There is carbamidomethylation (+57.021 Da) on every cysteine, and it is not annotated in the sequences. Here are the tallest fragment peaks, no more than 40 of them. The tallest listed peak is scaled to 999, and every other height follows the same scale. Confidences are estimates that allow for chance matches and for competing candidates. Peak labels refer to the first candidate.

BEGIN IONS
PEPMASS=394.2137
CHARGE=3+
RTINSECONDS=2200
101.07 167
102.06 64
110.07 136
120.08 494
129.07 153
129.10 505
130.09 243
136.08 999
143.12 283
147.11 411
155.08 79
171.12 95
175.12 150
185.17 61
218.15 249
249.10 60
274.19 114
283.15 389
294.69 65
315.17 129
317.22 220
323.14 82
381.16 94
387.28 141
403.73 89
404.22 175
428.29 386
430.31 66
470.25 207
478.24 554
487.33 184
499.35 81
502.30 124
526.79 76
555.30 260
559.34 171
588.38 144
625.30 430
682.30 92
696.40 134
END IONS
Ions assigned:
147.11  y1
218.15  y2
428.29  y4
559.34  y5
696.40  y6
470.25  y8^2
526.79  y9^2
555.30  y10^2
129.07  b2
129.10  y1-18
130.09  y1-17
404.22  y7-17^2
101.07  a2
381.16  int(DQH)
110.07  H immonium
Rank 1: AGLDQHMPLAK
Conf.: firm
Mods: none
Chemical formula: C51H85N15O15S
Mass error: +10.4 ppm
Matched intensity: 39%
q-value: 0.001
From protein: Aldehyde-alcohol dehydrogenase (adhE, A0AAW9JXB7)
Precursor neutral mass: 1179.619 Da
Residues whose order the peaks leave open: D4-Q5, P8-L9

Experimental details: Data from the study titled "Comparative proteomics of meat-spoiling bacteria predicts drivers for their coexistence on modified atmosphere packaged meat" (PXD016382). Experimental condition: material: bacterial cells; medium: meat simulation medium; time: exponential growth phase. Enzyme: trypsin. Instrument: Q Exactive HF-X (fragmentation by HCD).